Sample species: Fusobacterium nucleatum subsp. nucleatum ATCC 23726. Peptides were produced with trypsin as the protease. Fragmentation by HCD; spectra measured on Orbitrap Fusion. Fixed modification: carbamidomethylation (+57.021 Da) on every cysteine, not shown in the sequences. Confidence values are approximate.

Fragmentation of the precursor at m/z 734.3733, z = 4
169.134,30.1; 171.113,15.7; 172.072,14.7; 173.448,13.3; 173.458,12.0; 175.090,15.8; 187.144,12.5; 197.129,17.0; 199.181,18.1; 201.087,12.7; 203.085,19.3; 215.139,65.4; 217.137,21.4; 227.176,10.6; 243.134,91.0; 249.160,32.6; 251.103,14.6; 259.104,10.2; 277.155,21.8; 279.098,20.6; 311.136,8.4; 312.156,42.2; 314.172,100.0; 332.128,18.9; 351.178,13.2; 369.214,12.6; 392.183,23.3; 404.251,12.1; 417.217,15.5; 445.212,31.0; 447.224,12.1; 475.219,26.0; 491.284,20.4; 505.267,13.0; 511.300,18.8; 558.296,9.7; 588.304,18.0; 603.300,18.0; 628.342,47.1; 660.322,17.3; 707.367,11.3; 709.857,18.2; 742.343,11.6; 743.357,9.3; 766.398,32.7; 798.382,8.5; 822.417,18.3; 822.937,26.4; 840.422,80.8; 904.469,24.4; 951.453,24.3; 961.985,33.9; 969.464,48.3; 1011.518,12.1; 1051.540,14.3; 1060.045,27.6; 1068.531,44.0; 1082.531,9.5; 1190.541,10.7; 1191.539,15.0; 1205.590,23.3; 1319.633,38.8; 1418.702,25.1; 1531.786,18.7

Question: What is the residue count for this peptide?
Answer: Residues: 27.

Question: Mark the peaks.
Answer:
- y4, 404.251
- y5 +S, 491.284
- y6 +H, 628.342
- y8 +PD, 840.422
- y9 +E, 969.464
- y10 +V, 1068.531
- y11 +H, 1205.590
- y11^2+, 603.300
- y12 +N, 1319.633
- y12^2+, 660.322
- y13 +V, 1418.702
- y13^2+, 709.857
- y14 +I, 1531.786
- y14^2+, 766.398
- y15^2+ +I, 822.937
- y16^2+ +Y, 904.469
- y17^2+ +D, 961.985
- y18^2+ +V, 1011.518
- y19^2+ +P, 1060.045
- b2 +IE, 243.134
- b3 +A, 314.172
- b4 +M, 445.212
- b5 +I, 558.296
- y8-H2O, 822.417
- y9-H2O, 951.453
- y19-NH3^2+, 1051.540
- b8-H2O, 798.382
- a2, 215.139
- a4, 417.217
- internal-PV-CO, 169.134
- internal-IG, 171.113
- internal-GN, 172.072
- internal-AM-CO, 175.090
- internal-PV, 197.129
- internal-II-CO, 199.181
- internal-EA, 201.087
- internal-AM, 203.085
- internal-II, 227.176
- internal-YI-CO, 249.160
- internal-DY-CO, 251.103
- internal-GNS, 259.104
- internal-YI, 277.155
- internal-DY, 279.098
- internal-PVD, 312.156
- internal-EAM, 332.128
- internal-VNH, 351.178
- internal-DYI, 392.183
- internal-PVDY, 475.219
- internal-DYII, 505.267
- internal-PVDYI, 588.304

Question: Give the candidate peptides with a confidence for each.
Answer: IEAMIGNSPVDYIIVNHVEPDHSGSIK (near certain)

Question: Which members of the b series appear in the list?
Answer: b2, b3, b4 and b5.

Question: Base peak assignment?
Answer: m/z 314.172: b3, the first 3 residues (IEA), charge 1+.

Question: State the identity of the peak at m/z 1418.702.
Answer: Assignment for m/z 1418.702: y13, i.e. the last 13 residues (VNHVEPDHSGSIK), charge 1+.

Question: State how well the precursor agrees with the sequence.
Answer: The m/z should be 734.3721 in theory, so the error is +1.6 ppm.